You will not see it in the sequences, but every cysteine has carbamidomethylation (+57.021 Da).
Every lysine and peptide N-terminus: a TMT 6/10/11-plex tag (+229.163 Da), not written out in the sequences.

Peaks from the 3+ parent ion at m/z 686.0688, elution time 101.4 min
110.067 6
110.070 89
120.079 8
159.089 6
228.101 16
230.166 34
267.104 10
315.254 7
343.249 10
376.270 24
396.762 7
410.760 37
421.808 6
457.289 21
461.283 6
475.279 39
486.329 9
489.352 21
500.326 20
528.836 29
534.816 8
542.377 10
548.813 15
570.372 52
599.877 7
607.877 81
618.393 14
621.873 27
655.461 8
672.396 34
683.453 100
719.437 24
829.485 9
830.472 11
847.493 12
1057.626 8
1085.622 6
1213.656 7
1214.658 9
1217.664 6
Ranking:
  LNLLHEFLQTEIK | 99%
PTMs: only the fixed ones; Formula: C90[13C]8H160N20[15N]2O25; Calculated monoisotopic mass: 2055.2134 Da; Bond coverage: 12 of 12; Order taken from the database: none
Matched peaks: b4 = 683.453; H immonium = 110.070; b3 = 570.372; b6²⁺ = 475.279; b5²⁺ = 410.760; whole tag = 230.166; y4 = 719.437; y1 = 376.270; b2 = 457.289; y2 = 489.352; b7²⁺ = 548.813; y3 = 618.393; y5 = 847.493; y5-NH3 = 830.472; a3 = 542.377; internal HE = 267.104; b1 = 343.249; y5-H2O = 829.485; a4 = 655.461; F immonium = 120.079; a1 = 315.254

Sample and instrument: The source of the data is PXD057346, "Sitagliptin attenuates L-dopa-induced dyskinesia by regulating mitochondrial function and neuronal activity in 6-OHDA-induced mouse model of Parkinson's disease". The sample was obtained from Mus musculus. Experimental condition: run type: fraction series; material: striatum; mixed conditions: vehicle + L-dopa and sitagliptin + L-dopa; fraction: fraction 05. Proteins were cut into peptides with trypsin. Recorded with HCD fragmentation (instrument: Orbitrap Exploris 240).